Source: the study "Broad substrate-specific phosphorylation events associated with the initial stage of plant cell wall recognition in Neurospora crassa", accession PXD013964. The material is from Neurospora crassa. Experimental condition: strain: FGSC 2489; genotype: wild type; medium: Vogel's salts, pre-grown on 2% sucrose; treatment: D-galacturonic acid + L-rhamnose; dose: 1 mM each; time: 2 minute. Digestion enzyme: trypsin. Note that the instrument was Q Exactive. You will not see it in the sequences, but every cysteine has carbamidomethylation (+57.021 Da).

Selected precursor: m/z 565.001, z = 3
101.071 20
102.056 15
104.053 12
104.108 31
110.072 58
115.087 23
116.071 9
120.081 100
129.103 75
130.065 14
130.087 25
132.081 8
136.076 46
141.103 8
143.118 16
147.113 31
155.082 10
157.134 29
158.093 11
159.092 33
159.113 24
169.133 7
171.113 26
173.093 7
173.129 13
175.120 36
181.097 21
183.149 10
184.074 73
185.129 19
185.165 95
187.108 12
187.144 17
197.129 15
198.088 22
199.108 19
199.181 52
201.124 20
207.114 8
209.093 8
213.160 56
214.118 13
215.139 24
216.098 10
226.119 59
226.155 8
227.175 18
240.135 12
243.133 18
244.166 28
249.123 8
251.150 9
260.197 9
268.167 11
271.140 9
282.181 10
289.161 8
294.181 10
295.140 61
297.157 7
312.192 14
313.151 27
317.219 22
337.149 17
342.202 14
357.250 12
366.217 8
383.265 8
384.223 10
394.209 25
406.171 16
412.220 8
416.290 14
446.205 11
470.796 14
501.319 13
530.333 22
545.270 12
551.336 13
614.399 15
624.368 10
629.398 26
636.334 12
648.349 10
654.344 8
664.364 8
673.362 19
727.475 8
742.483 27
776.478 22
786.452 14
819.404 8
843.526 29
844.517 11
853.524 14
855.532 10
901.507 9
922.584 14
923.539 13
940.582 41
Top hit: VLEPQSVPTLVNVGLK
Certainty: high
Not ruled out: -
PTMs: none
Explained intensity: 35%
Bond coverage: 12 of 15
Precursor neutral mass: 1691.981 Da
Order taken from the database: V1-L2, P4-S6
Peak annotations: a2 185.165; y1-H2O 129.103; internal PQS-H2O 295.140; b2 213.160; y9 940.582; y1 147.113; y8 843.526; y7 742.483; internal PQS 313.151; y6 629.398; y1-NH3 130.087; y3²⁺ 159.113; y5 530.333; y3 317.219; imm Q 101.071; imm E 102.056; b3 342.202; y4 416.290; internal PTL 312.192; y9²⁺ 470.796; b6-H2O 636.334; internal PTL-H2O 294.181; internal PTLVNV 624.368; internal NVGL 384.223; internal NVG 271.140; y2 260.197; b6 654.344; internal PQSV 412.220